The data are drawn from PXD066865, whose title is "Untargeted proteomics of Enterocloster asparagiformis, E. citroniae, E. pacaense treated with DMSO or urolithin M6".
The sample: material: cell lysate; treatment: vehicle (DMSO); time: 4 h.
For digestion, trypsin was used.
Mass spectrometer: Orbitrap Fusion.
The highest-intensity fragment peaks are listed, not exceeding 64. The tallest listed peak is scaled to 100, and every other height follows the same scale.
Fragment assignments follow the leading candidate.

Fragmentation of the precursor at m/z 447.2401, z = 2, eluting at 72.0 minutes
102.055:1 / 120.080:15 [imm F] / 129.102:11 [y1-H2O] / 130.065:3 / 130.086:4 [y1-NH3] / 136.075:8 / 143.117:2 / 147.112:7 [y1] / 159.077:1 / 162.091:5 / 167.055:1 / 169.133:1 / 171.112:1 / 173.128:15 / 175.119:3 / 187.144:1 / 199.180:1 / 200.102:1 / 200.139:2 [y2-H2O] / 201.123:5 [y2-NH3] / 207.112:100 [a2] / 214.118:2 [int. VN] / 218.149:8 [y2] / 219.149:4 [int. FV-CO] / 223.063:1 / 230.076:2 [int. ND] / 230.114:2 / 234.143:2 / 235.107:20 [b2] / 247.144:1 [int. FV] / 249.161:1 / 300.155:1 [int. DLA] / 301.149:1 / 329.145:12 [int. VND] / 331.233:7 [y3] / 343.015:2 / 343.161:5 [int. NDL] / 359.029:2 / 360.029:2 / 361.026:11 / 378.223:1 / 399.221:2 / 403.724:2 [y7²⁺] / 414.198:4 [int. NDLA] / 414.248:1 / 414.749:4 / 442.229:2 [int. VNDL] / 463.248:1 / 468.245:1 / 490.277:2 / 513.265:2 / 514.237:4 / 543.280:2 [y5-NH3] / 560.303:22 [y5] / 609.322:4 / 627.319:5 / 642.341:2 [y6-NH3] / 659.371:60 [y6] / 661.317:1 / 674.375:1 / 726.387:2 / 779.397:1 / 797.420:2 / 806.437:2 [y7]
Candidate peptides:
  SFVNDLAK [very strong]
Cleavages seen: 6 of 7; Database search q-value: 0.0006; From protein: HPr family phosphocarrier protein (WMQ36_02680, A0ABV1D250); Organism: Enterocloster hominis